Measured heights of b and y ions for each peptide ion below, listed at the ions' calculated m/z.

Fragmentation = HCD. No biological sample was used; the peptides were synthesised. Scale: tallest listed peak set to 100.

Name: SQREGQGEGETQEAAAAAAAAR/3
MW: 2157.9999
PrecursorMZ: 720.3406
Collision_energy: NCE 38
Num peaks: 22
175.119 37 y1
216.098 10 b2
246.156 8 y2
317.193 11 y3
372.199 16 b3
388.230 23 y4
459.267 45 y5
501.242 11 b4
530.305 67 y6
558.263 12 b5
580.252 7 b11 2+
601.342 93 y7
672.379 100 y8
686.322 32 b6
708.803 3 b13 2+
743.416 88 y9
929.407 26 b9
1000.517 17 y11
1058.450 46 b10
1101.565 12 y12
1159.497 11 b11
1287.556 6 b12

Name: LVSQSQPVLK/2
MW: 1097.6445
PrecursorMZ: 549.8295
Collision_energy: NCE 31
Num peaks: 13
147.113 12 y1
213.160 34 b2
260.197 8 y2
300.192 2 b3
400.237 2 y7 2+
443.753 8 y8 2+
456.318 25 y4
584.377 4 y5
671.409 28 y6
740.394 4 b7
799.467 7 y7
886.499 100 y8
985.568 6 y9

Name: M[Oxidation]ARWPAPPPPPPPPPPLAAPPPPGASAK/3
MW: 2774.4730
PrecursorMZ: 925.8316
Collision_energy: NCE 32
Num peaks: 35
147.113 11 y1
365.179 10 b6 2+
411.229 5 y9 2+
413.705 62 b7 2+
462.231 83 b8 2+
510.758 100 b9 2+
530.293 9 y6
559.284 69 b10 2+
561.260 5 b4
607.811 29 b11 2+
627.346 26 y7
635.861 38 y14 2+
656.337 18 b12 2+
684.388 62 y15 2+
704.863 16 b13 2+
724.399 24 y8
729.350 67 b6
732.914 80 y16 2+
781.440 45 y17 2+
821.452 94 y9
826.403 11 b7
829.967 35 y18 2+
878.493 13 y19 2+
892.489 10 y10
923.456 11 b8
1020.508 15 b9
1076.610 7 y12
1117.561 14 b10
1173.663 10 y13
1214.614 11 b11
1270.715 23 y14
1367.768 28 y15
1464.821 22 y16
1561.874 11 y17
1658.927 9 y18

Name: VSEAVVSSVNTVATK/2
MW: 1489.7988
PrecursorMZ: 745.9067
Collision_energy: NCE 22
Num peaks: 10
147.113 27 y1
187.108 20 b2
319.198 14 y3
387.187 43 b4
486.256 65 b5
585.324 23 b6
819.457 29 y8
906.489 81 y9
1005.557 100 y10
1104.626 32 y11

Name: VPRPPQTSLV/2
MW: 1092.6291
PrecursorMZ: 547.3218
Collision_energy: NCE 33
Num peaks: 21
118.086 19 y1
197.128 4 b2
231.170 38 y2
318.202 4 y3
338.200 27 b6 2+
353.230 23 b3
388.724 19 b7 2+
419.250 2 y4
432.240 24 b8 2+
450.282 2 b4
488.782 13 b9 2+
497.788 5 y9 2+
547.335 12 b5
644.361 2 y6
675.394 41 b6
741.414 24 y7
776.441 25 b7
863.473 100 b8
897.515 11 y8
976.557 33 b9
994.568 25 y9

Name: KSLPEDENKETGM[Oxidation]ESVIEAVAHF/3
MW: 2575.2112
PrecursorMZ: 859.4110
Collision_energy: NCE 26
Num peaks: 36
166.086 9 y1
216.134 8 b2
303.145 100 y2
329.218 60 b3
374.182 46 y3
473.251 10 y4
544.288 20 y5
555.314 9 b5
585.786 16 b10 2+
636.309 14 b11 2+
664.820 6 b12 2+
670.341 18 b6
673.330 23 y6
738.338 7 b13 2+
786.414 39 y7
799.383 11 b7
802.859 13 b14 2+
832.403 23 y15 2+
846.375 14 b15 2+
885.483 12 y8
895.909 22 b16 2+
913.426 8 b8
952.451 19 b17 2+
953.946 17 y17 2+
972.515 21 y9
1011.460 11 y18 2+
1016.973 20 b18 2+
1041.521 7 b9
1052.491 26 b19 2+
1101.557 10 y10
1102.025 21 b20 2+
1124.507 86 y20 2+
1137.544 28 b21 2+
1181.049 12 y21 2+
1224.565 18 y22 2+
1305.614 8 y12

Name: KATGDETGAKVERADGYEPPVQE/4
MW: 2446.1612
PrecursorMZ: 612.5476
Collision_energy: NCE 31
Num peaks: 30
148.060 23 y1
200.139 2 b2
276.119 16 y2
301.187 1 b3
375.187 1 y3
472.240 1 y4
473.235 2 b5
510.590 4 b15 3+
529.597 1 b16 3+
529.777 1 b11 2+
563.281 1 y15 3+
569.293 4 y5
583.952 14 b17 3+
602.278 2 b6
626.966 79 b18 3+
659.317 100 b19 3+
672.349 1 b13 2+
691.668 13 b20 3+
707.868 2 b14 2+
724.690 4 b21 3+
760.347 1 b8
765.381 8 b15 2+
767.377 1 b22 3+
831.384 3 b9
844.418 2 y15 2+
875.424 4 b17 2+
918.420 1 y8
939.945 26 b18 2+
988.471 3 b19 2+
1086.532 2 b21 2+

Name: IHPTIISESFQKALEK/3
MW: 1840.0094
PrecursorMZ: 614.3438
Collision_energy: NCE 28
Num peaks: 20
147.113 10 y1
251.150 49 b2
276.155 1 y2
389.239 2 y3
432.253 2 y7 2+
460.277 2 y4
475.769 2 y8 2+
540.290 2 y9 2+
583.806 1 y10 2+
640.348 2 y11 2+
696.890 4 y12 2+
716.430 2 y6
747.414 6 y13 2+
795.940 100 y14 2+
863.499 2 y7
864.470 2 y15 2+
950.531 3 y8
1079.573 2 y9
1166.605 5 y10
1279.689 3 y11

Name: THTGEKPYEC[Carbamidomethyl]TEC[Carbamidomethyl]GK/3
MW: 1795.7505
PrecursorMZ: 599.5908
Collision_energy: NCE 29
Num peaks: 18
147.113 3 y1
204.134 5 y2
239.114 66 b2
340.162 9 b3
364.165 7 y3
376.190 2 b7 2+
457.722 3 b8 2+
522.243 3 b9 2+
526.226 3 b5
572.226 15 y9 2+
594.255 81 y5
636.273 9 y10 2+
729.305 24 y12 2+
754.286 10 y6
779.829 100 y13 2+
883.328 7 y7
1046.392 3 y8
1143.445 17 y9